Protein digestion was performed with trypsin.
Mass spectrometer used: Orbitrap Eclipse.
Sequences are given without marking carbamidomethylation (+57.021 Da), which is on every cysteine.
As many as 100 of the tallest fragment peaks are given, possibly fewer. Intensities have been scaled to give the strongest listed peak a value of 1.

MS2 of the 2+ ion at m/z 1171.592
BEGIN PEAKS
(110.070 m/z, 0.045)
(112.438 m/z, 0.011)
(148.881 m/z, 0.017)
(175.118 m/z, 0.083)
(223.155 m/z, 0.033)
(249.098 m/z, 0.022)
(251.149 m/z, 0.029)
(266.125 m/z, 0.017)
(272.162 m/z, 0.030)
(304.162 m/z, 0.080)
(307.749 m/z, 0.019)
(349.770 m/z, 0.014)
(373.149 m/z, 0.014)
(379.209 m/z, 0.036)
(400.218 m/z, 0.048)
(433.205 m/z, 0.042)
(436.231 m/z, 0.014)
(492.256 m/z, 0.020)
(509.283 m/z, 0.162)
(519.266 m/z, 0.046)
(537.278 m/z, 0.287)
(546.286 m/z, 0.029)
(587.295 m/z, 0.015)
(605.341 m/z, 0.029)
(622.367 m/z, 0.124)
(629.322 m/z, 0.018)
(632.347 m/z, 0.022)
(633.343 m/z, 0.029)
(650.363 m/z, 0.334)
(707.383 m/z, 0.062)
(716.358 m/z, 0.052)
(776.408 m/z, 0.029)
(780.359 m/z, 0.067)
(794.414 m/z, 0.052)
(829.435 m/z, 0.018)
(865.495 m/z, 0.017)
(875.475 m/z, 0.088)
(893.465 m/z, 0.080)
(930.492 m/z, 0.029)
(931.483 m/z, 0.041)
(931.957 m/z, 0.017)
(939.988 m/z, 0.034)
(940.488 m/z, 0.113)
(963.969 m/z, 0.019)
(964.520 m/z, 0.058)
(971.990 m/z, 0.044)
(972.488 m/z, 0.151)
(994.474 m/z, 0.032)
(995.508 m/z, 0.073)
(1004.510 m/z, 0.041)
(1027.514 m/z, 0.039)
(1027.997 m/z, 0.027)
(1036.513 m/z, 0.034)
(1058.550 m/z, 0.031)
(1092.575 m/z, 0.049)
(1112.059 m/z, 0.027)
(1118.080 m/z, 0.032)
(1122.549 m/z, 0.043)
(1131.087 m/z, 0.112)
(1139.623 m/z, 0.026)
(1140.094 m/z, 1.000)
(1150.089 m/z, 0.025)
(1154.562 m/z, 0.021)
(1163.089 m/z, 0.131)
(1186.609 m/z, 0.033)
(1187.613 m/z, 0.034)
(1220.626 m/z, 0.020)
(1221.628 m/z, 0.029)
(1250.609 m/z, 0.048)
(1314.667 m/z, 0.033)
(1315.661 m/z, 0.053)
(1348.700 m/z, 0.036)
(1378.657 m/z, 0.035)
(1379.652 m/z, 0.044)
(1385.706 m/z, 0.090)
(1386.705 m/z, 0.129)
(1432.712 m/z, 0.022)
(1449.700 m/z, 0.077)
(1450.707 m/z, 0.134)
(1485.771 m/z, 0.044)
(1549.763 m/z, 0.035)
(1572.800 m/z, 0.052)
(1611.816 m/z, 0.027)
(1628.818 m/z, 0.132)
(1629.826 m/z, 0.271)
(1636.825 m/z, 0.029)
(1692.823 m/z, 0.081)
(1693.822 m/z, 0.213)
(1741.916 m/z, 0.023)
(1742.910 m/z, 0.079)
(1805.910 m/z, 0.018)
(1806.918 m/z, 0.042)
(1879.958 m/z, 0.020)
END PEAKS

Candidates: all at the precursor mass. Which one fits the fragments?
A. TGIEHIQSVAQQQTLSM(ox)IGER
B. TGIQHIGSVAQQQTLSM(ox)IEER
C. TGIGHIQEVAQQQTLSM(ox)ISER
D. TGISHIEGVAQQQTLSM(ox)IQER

The answer is TGIQHIGSVAQQQTLSM(ox)IEER, option B. Looking at matched b and y ions, we get 4 for A, 23 for B, 5 for C and 6 for D.

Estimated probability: 99%
Ions assigned: 110.070 [imm(H)], 175.118 [y(1)], 272.162 [b(3)], 304.162 [y(2)], 379.209 [int(IQH)], 400.218 [b(4)], 433.205 [y(3)], 436.231 [int(GIQH)], 509.283 [a(5)], 519.266 [b(5)-H2O], 537.278 [b(5)], 546.286 [y(4)], 622.367 [a(6)], 629.322 [y(5)-CH4SO], 632.347 [b(6)-H2O], 633.343 [b(6)-NH3], 650.363 [b(6)], 707.383 [b(7)], 716.358 [y(6)-CH4SO], 776.408 [b(8)-H2O], 780.359 [y(6)], 794.414 [b(8)], 875.475 [b(9)-H2O], 930.492 [y(8)-CH4SO], 939.988 [y(17)-CH4SO++], 964.520 [b(10)], 971.990 [y(17)++], 994.474 [y(8)], 1027.514 [y(18)-NH3++], 1058.550 [y(9)-CH4SO], 1092.575 [b(11)], 1112.059 [y(20)-H2O++], 1122.549 [y(9)], 1163.089 [precursor-NH3++], 1186.609 [y(10)-CH4SO], 1187.613 [y(10)-CH4SO M+1], 1220.626 [b(12)], 1221.628 [b(12) M+1], 1250.609 [y(10)], 1314.667 [y(11)-CH4SO], 1348.700 [b(13)], 1378.657 [y(11)], 1379.652 [y(11) M+1], 1385.706 [y(12)-CH4SO], 1386.705 [y(12)-CH4SO M+1], 1432.712 [b(14)-NH3], 1449.700 [y(12)], 1450.707 [y(12) M+1], 1628.818 [y(15)-CH4SO], 1692.823 [y(15)], 1741.916 [y(16)-CH4SO], 1805.910 [y(16)]